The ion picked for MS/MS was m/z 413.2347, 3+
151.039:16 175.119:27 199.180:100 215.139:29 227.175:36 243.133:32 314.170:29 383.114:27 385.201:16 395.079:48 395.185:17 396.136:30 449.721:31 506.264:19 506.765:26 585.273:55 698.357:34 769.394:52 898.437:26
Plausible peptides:
* ILIEAIGHTDR [99%]
Modified residues: none
Molecular formula: C54H92N16O17
Precursor error: -0.3 ppm
Matched intensity: 75%
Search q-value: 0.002
Residues whose order the peaks leave open: G7-D10
Marked peaks: y1 175.119, a2 199.180, int. IE-CO 215.139, b2 227.175, int. IE 243.133, int. IEA 314.170, y7++ 385.201, y8++ 449.721, y9++ 506.264, y5 585.273, y6 698.357, y7 769.394, y8 898.437

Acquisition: Metaproteomic analysis of biological traces recovered from historical garments to identify proteins from humans, microbes and other organisms. Thirteen textile samples were analysed. Sample conditions: material: biological traces on historical clothing; extract: SDS-PAGE single band, trypsin digest. Proteins were cut into peptides with trypsin. The instrument in this experiment was Orbitrap Astral.